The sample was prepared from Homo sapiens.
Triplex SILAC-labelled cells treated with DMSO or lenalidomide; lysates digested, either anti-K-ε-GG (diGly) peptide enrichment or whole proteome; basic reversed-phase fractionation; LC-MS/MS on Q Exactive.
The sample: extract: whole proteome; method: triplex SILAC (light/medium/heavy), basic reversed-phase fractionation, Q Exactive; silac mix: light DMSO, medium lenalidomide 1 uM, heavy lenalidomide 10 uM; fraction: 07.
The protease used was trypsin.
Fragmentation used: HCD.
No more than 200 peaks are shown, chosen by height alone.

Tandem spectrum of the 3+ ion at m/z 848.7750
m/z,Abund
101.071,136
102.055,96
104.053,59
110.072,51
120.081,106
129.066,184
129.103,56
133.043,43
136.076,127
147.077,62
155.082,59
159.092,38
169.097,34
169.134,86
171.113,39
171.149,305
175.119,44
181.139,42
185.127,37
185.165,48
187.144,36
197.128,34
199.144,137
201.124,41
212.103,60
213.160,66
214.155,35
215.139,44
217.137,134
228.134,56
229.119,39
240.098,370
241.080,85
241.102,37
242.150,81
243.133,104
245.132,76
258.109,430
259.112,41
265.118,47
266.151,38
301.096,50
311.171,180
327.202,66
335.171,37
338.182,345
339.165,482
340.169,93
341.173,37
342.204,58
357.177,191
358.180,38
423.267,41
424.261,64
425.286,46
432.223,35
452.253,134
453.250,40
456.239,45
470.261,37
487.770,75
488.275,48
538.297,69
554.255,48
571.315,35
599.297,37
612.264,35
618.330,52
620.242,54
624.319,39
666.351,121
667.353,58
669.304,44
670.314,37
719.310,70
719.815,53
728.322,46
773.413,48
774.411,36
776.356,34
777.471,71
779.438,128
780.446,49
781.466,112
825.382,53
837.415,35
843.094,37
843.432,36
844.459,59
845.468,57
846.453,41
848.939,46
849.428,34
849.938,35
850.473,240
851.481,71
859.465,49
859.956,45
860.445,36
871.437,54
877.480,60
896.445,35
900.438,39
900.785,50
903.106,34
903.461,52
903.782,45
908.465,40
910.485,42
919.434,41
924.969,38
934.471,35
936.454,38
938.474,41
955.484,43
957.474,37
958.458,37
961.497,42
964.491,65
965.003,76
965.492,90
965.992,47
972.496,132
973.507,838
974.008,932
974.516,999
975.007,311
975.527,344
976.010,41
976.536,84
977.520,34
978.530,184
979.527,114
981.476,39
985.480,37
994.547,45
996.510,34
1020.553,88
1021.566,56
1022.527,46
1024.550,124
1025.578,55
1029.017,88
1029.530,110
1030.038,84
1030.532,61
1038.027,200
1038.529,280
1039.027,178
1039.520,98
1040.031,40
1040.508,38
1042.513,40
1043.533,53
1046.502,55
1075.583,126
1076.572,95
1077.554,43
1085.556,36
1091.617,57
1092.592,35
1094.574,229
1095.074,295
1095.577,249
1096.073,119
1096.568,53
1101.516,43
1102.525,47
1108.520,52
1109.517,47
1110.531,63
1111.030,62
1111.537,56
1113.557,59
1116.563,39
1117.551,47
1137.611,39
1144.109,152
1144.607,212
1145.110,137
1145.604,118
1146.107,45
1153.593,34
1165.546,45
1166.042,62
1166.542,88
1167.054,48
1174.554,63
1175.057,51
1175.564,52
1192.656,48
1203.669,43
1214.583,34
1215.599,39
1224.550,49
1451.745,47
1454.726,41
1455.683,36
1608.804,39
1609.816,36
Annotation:
- y1 +R, 175.119
- y2 +Y, 338.182
- y4 +TD, 554.255
- y7 +PLI, 877.480
- y8²⁺ +P, 487.770
- y9 +T, 1075.583
- y9²⁺, 538.297
- y10 +K, 1203.669
- y15²⁺, 859.465
- y16²⁺ +M, 924.969
- y17²⁺ +P, 973.507
- y18²⁺ +E, 1038.027
- y19²⁺ +L, 1094.574
- y20²⁺ +V, 1144.109
- b2 +EQ, 258.109
- b3 +V, 357.177
- b4 +L, 470.261
- b5 +E, 599.297
- y7-NH3, 860.445
- y17-H2O²⁺, 964.491
- y18-H2O²⁺, 1029.017
- y19-H2O²⁺, 1085.556
- b2-H2O, 240.098
- b2-NH3, 241.080
- b3-H2O, 339.165
- b4-H2O, 452.253
- a1, 102.055
- precursor-NH3³⁺, 843.094
- VL-CO internal, 185.165
- IT-CO internal, 187.144
- IT-H2O internal, 197.128
- VL internal, 213.160
- IT internal, 215.139
- ML-CO internal, 217.137
- QV internal, 228.134
- LE internal, 243.133
- ML internal, 245.132
- KTP internal, 327.202
- VLE internal, 342.204
- imm Q, 101.071
- imm M, 104.053
- imm Y, 136.076
- b2-H2O M+1, 241.102
- b2 M+1, 259.112
- b3-H2O M+1, 340.169
- b3-H2O M+2, 341.173
- b3 M+1, 358.180
- y8²⁺ M+1, 488.275
- precursor-NH3³⁺ M+1, 843.432
- y17²⁺ M+1, 974.008
- y17²⁺ M+2, 974.516
- y18²⁺ M+1, 1038.529
- y18²⁺ M+2, 1039.027
- y18²⁺ M+3, 1039.520
- y19²⁺ M+1, 1095.074
- y19²⁺ M+2, 1095.577
- y19²⁺ M+3, 1096.073
- y20²⁺ M+1, 1144.607
- y20²⁺ M+2, 1145.110
- y20²⁺ M+3, 1145.604
Shortlist:
1. EQVLEPMLNGTEKTPPLITDYR, probability 0.99
Formula: C112H182N28O37S | Calculated mass: 2543.2941 Da | Precursor mass error: +3.5 ppm | Matched intensity: 52% | From protein: DNA topoisomerase 2-alpha (TOP2A, P11388) | Residues: 937-958 | Taxon: Homo sapiens | Observed mass: 2543.303 Da | Residues the ladder does not order: E1-Q2, L8-E12, P16-I18, T19-D20